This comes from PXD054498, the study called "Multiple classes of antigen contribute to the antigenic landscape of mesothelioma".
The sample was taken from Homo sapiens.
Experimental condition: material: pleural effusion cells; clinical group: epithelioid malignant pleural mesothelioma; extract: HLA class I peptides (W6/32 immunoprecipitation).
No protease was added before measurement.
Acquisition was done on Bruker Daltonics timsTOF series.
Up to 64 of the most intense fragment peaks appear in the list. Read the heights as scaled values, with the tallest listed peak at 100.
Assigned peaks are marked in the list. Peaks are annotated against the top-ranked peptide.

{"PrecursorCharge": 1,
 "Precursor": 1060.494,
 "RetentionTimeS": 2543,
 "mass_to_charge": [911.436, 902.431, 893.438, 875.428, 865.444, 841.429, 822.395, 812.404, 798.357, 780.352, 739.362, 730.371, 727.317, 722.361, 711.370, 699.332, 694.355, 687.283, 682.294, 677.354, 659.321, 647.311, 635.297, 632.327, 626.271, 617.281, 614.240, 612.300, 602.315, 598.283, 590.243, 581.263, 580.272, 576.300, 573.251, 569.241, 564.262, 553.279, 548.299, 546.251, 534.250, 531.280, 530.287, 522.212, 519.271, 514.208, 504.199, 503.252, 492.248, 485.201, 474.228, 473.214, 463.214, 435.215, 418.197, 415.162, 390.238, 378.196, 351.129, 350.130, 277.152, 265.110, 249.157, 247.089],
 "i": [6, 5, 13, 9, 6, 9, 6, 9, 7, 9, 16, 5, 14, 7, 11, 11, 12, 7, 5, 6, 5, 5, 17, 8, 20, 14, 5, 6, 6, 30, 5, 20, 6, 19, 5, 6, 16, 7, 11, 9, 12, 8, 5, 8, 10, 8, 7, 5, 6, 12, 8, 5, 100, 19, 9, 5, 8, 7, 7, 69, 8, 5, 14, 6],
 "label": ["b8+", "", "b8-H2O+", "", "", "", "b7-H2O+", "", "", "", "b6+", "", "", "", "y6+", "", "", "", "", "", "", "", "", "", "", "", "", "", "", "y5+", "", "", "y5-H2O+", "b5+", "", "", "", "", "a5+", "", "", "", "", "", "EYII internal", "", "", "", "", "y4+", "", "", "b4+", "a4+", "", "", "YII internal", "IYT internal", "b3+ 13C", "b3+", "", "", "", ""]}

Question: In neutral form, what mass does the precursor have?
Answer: The m/z less the proton mass (1.00728), all multiplied by 1, is 1059.487 Da.

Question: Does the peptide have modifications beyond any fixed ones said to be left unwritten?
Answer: Modifications to report: none.

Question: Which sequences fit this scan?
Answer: GEYIIYTAM
Confidence in the match: very high, 99%
Close rivals: none in contention